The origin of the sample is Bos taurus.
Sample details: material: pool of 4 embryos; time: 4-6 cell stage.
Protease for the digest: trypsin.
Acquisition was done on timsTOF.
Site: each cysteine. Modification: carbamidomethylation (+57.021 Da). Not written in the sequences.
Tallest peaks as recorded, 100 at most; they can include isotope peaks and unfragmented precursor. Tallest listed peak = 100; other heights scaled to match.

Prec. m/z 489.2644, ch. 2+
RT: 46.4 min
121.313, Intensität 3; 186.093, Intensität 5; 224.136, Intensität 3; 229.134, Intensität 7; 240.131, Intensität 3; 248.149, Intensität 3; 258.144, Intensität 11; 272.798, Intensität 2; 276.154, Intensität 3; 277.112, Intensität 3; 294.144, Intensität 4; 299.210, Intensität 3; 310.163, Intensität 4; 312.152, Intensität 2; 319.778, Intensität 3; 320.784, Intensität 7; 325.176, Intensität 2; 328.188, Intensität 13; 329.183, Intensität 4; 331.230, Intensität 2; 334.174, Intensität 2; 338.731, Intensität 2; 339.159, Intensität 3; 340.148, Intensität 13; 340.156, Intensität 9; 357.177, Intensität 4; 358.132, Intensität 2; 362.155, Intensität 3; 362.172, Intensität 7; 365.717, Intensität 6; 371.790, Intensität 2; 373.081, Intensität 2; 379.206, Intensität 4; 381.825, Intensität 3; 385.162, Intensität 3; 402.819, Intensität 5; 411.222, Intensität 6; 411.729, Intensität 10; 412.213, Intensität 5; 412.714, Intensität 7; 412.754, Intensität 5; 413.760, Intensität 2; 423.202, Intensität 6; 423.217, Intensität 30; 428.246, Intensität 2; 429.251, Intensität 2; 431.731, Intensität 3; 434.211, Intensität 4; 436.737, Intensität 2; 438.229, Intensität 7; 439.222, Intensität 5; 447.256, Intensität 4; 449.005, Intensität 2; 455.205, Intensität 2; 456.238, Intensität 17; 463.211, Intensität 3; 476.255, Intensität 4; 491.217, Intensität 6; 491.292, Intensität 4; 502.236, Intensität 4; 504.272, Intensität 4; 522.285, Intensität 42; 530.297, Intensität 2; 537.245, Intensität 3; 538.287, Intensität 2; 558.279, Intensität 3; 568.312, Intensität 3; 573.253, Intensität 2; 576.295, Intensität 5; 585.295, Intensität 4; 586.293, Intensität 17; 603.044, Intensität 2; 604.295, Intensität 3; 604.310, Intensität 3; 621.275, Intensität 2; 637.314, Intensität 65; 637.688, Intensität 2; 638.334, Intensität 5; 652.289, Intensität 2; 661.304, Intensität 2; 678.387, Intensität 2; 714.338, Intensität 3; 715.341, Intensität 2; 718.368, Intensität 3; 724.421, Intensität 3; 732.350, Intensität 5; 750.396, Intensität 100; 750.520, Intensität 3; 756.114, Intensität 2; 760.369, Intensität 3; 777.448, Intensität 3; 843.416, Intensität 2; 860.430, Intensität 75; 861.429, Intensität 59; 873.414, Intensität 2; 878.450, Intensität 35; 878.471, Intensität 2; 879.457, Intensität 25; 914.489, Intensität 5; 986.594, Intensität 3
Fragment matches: 276.154 -> y2 +EK, 423.217 -> y3 +F, 522.285 -> y4 +V, 637.314 -> y5 +D, 750.396 -> y6 +I, 878.471 -> y7 +Q, 456.238 -> b4, 258.144 -> y2-H2O, 504.272 -> y4-H2O, 860.430 -> y7-H2O, 438.229 -> b4-H2O, 439.222 -> b4-NH3, 538.287 -> b5-NH3, 428.246 -> a4, 861.429 -> y7-H2O M+1
Best match: VQIDVFEK
Confidence in the match: confident
PTMs: none | Calculated monoisotopic mass: 976.5229 Da | Mass error: -8.9 ppm | Intensity explained: 52% | Measured neutral mass: 976.514 Da | Residues the ladder does not order: E7-K8